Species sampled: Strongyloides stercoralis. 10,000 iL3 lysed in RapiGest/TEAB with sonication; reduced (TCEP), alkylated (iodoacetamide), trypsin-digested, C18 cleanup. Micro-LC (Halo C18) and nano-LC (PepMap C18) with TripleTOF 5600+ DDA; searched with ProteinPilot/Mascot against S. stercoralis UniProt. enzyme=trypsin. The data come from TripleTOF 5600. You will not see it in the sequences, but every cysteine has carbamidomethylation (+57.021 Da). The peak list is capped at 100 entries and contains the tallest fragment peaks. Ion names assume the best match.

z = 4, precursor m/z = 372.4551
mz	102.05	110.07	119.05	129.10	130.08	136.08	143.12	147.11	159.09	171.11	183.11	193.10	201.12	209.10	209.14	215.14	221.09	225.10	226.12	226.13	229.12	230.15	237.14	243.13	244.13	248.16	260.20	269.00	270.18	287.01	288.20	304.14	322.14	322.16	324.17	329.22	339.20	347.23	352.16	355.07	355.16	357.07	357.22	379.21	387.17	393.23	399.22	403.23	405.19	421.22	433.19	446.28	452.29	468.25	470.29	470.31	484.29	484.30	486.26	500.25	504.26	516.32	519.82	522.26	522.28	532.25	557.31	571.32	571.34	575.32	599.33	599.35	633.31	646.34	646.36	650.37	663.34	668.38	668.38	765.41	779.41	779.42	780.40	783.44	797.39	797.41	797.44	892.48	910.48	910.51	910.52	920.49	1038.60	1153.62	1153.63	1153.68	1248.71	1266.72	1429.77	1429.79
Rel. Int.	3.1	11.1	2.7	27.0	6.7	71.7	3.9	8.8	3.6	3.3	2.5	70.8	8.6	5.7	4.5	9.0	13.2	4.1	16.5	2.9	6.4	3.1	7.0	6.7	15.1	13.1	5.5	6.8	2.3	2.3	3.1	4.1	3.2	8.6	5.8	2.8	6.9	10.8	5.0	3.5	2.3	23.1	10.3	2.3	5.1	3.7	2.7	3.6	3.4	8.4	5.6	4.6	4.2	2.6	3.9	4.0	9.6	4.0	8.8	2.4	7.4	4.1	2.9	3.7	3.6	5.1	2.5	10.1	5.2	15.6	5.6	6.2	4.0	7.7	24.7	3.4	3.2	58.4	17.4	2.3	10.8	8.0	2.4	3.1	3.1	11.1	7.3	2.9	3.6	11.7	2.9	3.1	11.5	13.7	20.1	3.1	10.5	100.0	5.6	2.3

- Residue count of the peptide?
  Peptide length = 13 residues.

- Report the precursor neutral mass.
  Subtract 1.00728 from the m/z and multiply the result by 4: 1485.791 Da.

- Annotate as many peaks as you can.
  147.11: y1
248.16: y2
347.23: y3
484.29: y4
571.32: y5
668.38: y6
797.41: y7
399.22: y7^2+
910.51: y8
1038.60: y9
1153.62: y10
1266.72: y11
1429.77: y12
221.09: b2
129.10: y1-18
130.08: y1-17
230.15: y2-18
329.22: y3-18
650.37: y6-18
779.41: y7-18
780.40: y7-17
892.48: y8-18
1248.71: y11-18
193.10: a2
183.11: internal VT-18
201.12: internal VT
209.14: internal HV-28
215.14: internal IE-28
225.10: internal SH
229.12: internal LD
237.14: internal HV
243.13: internal IE
244.13: internal DK
421.22: internal PSHV
486.26: internal DKIE
102.05: imm. E
110.07: imm. H
136.08: imm. Y

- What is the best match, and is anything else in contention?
  GYLDKIEPSHVTK
Est. probability: 0.99
Lower-ranked matches: none close

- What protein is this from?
  ATP synthase subunit alpha (A0AAF5DFQ2), residues 477 to 489 (shared; other genes: 1).

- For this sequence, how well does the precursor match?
  Error +5.7 ppm vs. calculated m/z 372.4530.

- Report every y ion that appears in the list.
  y1, y2, y3, y4, y5, y6, y7, y8, y9, y10, y11 and y12.

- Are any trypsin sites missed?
  Cleavage did not occur after K5; the total is 1.